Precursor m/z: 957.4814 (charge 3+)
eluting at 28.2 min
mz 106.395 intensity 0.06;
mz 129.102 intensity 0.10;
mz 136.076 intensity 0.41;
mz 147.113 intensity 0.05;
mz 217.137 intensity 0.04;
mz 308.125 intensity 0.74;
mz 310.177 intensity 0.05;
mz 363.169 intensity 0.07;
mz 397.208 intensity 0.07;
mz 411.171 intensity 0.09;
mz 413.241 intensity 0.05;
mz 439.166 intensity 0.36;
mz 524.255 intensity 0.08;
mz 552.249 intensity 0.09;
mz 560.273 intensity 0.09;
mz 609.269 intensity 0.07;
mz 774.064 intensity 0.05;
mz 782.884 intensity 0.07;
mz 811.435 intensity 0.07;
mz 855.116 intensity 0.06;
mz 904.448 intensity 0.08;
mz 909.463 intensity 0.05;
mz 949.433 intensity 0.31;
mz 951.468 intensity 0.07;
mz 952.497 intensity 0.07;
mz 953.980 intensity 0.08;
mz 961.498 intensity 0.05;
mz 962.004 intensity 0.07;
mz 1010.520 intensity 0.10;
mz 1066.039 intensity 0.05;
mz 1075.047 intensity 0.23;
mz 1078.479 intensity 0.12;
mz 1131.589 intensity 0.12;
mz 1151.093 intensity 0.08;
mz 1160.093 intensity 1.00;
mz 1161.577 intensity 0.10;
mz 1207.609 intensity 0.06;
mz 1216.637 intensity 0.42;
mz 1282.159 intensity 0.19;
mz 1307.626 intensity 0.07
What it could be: {"SGYMIGIELVKDKETKEPYEYSYK": "99%"}
Modifications: none | Molecular formula: C131H200N28O42S | Mass error: +4.5 ppm | Cleavages seen: 17 of 23 | Protein's organism: Methanococcus maripaludis | Residues whose order the peaks leave open: S1-G2, K11-D12, K13-E14, T15-K16, P18-E20
Fragment ions: {"147.113": "y1+", "310.177": "y2+", "397.208": "y3+", "560.273": "y4+", "949.433": "y7+", "1078.479": "y8+", "1307.626": "y10+", "782.884": "y12++", "904.448": "y14++", "953.980": "y15++", "1010.520": "y16++", "1075.047": "y17++", "1131.589": "y18++", "1160.093": "y19++", "1216.637": "y20++", "1282.159": "y21++", "909.463": "y22+++", "308.125": "b3+", "439.166": "b4+", "552.249": "b5+", "609.269": "b6+", "961.498": "b17++", "129.102": "y1-H2O+", "1066.039": "y17-H2O++", "1151.093": "y19-H2O++", "952.497": "b17-H2O++", "411.171": "a4+", "524.255": "a5+", "951.468": "p-H2O+++", "413.241": "int(IGIE)", "136.076": "imm Y", "962.004": "b17++ isotope"}

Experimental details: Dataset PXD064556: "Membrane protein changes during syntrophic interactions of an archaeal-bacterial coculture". The study covers Nitratidesulfovibrio vulgaris str. Hildenborough and Methanococcus maripaludis S2. The sample: treatment: monoculture; material: whole cells; medium: CCMA medium, anaerobic, 37 °C; time: stationary phase. Digestion protease: trypsin. The measurements used Orbitrap Exploris 480 as the mass spectrometer and HCD for fragmentation.